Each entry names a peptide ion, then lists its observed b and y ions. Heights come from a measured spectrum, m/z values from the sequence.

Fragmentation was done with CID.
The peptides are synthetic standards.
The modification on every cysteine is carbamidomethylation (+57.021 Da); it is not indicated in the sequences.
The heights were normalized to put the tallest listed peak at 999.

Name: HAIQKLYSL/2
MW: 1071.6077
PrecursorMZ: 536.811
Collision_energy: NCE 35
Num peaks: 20
209.10 849 b2+
219.13 220 y2+
322.19 240 b3+
346.22 100 b6++
376.22 50 y6++
382.20 160 y3+
427.75 639 b7++
432.76 20 y7++
450.25 300 b4+
468.28 20 y8++
471.26 470 b8++
495.28 40 y4+
578.34 190 b5+
623.38 190 y5+
691.42 290 b6+
751.43 350 y6+
854.49 340 b7+
864.52 999 y7+
935.56 350 y8+
941.52 20 b8+

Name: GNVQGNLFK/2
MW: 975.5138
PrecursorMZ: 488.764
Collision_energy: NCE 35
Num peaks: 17
147.11 40 y1+
172.07 210 b2+
271.14 360 b3+
294.18 250 y2+
353.70 20 y6++
399.20 160 b4+
403.23 470 y7++
407.27 80 y3+
456.22 30 b5+
460.25 40 y8++
521.31 70 y4+
570.26 20 b6+
578.33 999 y5+
683.35 80 b7+
706.39 809 y6+
805.46 260 y7+
830.42 80 b8+

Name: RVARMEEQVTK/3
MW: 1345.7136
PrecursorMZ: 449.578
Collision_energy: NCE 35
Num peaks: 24
128.59 86 b2++
147.11 128 y1+
238.15 14 y4++
242.16 43 b4++
248.16 143 y2+
256.18 14 b2+
302.67 29 y5++
327.21 29 b3+
347.23 29 y3+
367.19 14 y6++
372.20 57 b6++
432.71 385 y7++
436.72 657 b7++
475.29 71 y4+
483.32 43 b4+
500.75 628 b8++
510.76 86 y8++
546.28 100 y9++
550.29 999 b9++
595.81 29 y10++
600.81 913 b10++
604.33 71 y5+
614.36 29 b5+
733.37 29 y6+

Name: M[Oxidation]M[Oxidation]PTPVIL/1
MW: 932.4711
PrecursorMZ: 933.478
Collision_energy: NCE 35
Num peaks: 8
295.08 50 b2+
344.25 10 y3+
441.31 150 y4+
493.18 230 b4+
542.35 20 y5+
639.41 599 y6+
689.30 470 b6+
802.38 999 b7+

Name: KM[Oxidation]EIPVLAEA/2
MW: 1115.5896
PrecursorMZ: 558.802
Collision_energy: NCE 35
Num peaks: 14
219.10 70 y2+
290.13 70 y3+
403.22 70 y4+
405.18 10 b3+
414.24 70 b7++
449.76 340 b8++
502.29 20 y5+
514.28 999 b9++
518.26 430 b4+
599.34 320 y6+
712.42 10 y7+
714.39 150 b6+
827.47 260 b7+
898.51 350 b8+

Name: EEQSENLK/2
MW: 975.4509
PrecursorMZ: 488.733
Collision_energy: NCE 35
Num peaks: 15
147.11 83 y1+
259.09 69 b2+
260.20 194 y2+
295.66 28 y5++
359.69 458 y6++
374.24 569 y3+
387.15 42 b3+
424.21 83 y7++
474.18 69 b4+
503.28 402 y4+
590.31 999 y5+
603.23 28 b5+
717.27 28 b6+
718.37 208 y6+
830.35 55 b7+

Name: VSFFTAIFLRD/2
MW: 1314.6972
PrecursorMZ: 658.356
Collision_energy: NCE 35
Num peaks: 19
290.15 80 y2+
334.18 10 b3+
367.71 20 y6++
403.23 100 y3+
418.24 20 y7++
481.24 60 b4+
550.30 290 y4+
565.31 60 y9++
582.29 220 b5+
591.84 999 b10++
608.82 40 y10++
663.38 100 y5+
734.42 130 y6+
766.41 120 b7+
835.47 140 y7+
913.48 60 b8+
982.54 60 y8+
1026.57 70 b9+
1129.60 50 y9+

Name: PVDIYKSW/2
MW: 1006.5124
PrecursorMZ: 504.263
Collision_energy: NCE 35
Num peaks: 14
197.13 230 b2+
205.10 100 y1+
292.13 240 y2+
312.16 250 b3+
402.22 40 b7++
420.22 80 y3+
425.24 160 b4+
583.29 280 y4+
588.30 80 b5+
696.37 150 y5+
716.40 110 b6+
803.43 90 b7+
811.40 999 y6+
910.47 90 y7+

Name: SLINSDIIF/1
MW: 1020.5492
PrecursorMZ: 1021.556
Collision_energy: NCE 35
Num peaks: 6
594.31 20 y5+
630.31 50 b6+
708.36 999 y6+
743.39 190 b7+
821.44 719 y7+
856.48 260 b8+

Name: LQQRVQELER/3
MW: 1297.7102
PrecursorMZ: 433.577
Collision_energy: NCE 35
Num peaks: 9
242.15 100 b2+
313.19 10 b5++
377.22 20 b6++
417.25 20 y3+
465.26 50 y7++
529.29 999 y8++
546.29 30 y4+
593.32 110 y9++
674.35 20 y5+

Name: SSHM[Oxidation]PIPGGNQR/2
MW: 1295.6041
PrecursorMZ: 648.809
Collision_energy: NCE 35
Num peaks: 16
312.13 80 b3+
417.22 10 y3+
440.70 40 b9++
459.17 430 b4+
474.24 10 y4+
493.25 70 y9++
531.26 10 y5+
561.78 669 y10++
605.29 90 y11++
628.32 649 y6+
669.30 260 b6+
741.40 20 y7+
838.45 999 y8+
985.49 200 y9+
994.44 10 b10+
1122.55 10 y10+